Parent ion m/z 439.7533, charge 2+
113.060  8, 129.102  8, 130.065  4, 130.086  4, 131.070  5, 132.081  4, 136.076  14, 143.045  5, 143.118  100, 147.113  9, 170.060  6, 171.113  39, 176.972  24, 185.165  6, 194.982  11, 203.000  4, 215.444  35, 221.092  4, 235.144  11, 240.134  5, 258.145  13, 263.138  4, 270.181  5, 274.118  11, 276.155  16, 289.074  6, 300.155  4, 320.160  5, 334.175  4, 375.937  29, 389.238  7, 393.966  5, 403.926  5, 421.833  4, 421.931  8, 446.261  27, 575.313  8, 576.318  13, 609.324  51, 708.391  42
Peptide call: GLVYGLEK (0.99)
Mass error: +1.3 ppm; Bonds covered: 6 of 7; Protein's organism: Synechocystis sp.; Precursor neutral mass: 877.492 Da; Stretches of unproven order: G1-L2
Identified fragments: 129.102 y1-H2O+, 130.086 y1-NH3+, 136.076 Imm-Y, 143.118 a2+, 147.113 y1+, 171.113 b2+, 221.092 internal YG, 235.144 internal VY-CO, 258.145 y2-H2O+, 263.138 internal VY, 270.181 b3+, 276.155 y2+, 300.155 internal GLE, 320.160 internal VYG, 334.175 internal YGL, 389.238 y3+, 446.261 y4+, 609.324 y5+, 708.391 y6+

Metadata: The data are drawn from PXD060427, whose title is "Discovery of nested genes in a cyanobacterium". Species of origin: Synechocystis sp. PCC 6803. Sample details: strain: PCC 6803 wild type; material: cells; genotype: wild type carrying rhamnose-inducible FLAG-tagged protein plasmid; medium: CD medium, high-density cultivation; time: 24 h after rhamnose induction; extract: anti-FLAG co-immunoprecipitation eluate. Proteins were proteolysed with trypsin. Run on Q Exactive HF. Multiply charged fragments may be listed at their singly charged m/z, since the data were charge-deconvoluted.